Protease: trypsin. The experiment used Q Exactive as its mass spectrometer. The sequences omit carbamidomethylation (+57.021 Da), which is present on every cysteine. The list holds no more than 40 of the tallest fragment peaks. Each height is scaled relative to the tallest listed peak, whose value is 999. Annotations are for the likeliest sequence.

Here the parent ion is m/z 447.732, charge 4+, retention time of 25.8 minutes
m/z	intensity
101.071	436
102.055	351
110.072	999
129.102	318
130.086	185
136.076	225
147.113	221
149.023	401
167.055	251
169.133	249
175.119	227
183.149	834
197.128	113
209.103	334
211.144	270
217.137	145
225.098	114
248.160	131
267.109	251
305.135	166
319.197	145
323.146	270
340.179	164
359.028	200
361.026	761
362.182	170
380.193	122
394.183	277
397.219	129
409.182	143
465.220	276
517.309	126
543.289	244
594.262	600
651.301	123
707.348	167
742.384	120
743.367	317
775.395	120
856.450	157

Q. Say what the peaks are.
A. Imm-Q at 101.071, Imm-E at 102.055, Imm-H at 110.072, y1-H2O at 129.102, y1-NH3 at 130.086, y1 at 147.113, y2 at 248.160, b3-H2O at 305.135, y3 at 319.197, b3 at 323.146, b4 at 394.183, internal HAAE at 409.182, b5 at 465.220, y5 at 543.289, b6 at 594.262, b7 at 707.348, y7 at 743.367, y8 at 856.450

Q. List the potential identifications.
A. GQHAAEIQPLAQ(deam)SHATK
How sure: highly likely, 85%
Other candidates: GQHAAEIQ(deam)PLAQSHATK [less likely, 10%]
The peaks do not settle the modification site.

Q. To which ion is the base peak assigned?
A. m/z 110.072 corresponds to Imm-H, i.e. the immonium ion of histidine.

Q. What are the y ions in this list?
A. y1, y2, y3, y5, y7 and y8.